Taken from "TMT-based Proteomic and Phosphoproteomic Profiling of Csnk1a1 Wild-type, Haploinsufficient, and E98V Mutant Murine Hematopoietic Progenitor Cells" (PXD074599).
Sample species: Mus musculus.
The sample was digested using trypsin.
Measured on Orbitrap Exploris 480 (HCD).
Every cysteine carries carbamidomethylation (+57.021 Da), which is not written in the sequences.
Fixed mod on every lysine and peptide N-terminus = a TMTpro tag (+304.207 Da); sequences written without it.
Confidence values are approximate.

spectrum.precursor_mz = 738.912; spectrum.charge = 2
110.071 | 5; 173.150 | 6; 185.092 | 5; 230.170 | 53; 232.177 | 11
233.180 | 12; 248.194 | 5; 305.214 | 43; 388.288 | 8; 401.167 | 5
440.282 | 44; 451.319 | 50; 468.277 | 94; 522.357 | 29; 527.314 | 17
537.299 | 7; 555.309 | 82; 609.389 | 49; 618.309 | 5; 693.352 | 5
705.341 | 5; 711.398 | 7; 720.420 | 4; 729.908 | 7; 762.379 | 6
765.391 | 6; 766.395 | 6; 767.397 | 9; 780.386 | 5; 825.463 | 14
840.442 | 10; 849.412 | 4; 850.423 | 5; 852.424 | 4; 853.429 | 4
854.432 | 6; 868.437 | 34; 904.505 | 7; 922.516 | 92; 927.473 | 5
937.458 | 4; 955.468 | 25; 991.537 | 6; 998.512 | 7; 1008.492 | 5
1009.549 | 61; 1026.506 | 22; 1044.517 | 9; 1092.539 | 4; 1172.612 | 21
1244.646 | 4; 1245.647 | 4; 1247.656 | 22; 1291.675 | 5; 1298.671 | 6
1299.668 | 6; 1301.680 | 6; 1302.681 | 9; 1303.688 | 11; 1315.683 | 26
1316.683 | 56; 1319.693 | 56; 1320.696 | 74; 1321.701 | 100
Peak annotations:
- y1 +K, 451.319
- y2 +A, 522.357
- y3 +S, 609.389
- y5 +SE, 825.463
- y6 +P, 922.516
- y7 +S, 1009.549
- b1 +Y, 468.277
- b2 +S, 555.309
- b5 +PSE, 868.437
- b6 +S, 955.468
- b7 +A, 1026.506
- y4-H2O, 720.420
- y6-H2O, 904.505
- y7-H2O, 991.537
- b2-H2O, 537.299
- b5-H2O, 850.423
- b6-H2O, 937.458
- b7-H2O, 1008.492
- a1, 440.282
- a2, 527.314
- a5, 840.442
- a6, 927.473
- a7, 998.512
- precursor-H2O^2, 729.908
- int. SP, 185.092
- int. SPSE, 401.167
- tag ion, 305.214
Rank 1: YSPSESAK
Certainty: firm, 99%
Modified residues: only the fixed ones
Calculated monoisotopic mass: 1475.8117 Da
Matched intensity: 55%
Bond coverage: 6 of 7
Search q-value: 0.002
Protein: Nipped-B-like protein (Nipbl, Q6KCD5)
Protein positions: 2561-2568
Observed mass: 1475.809 Da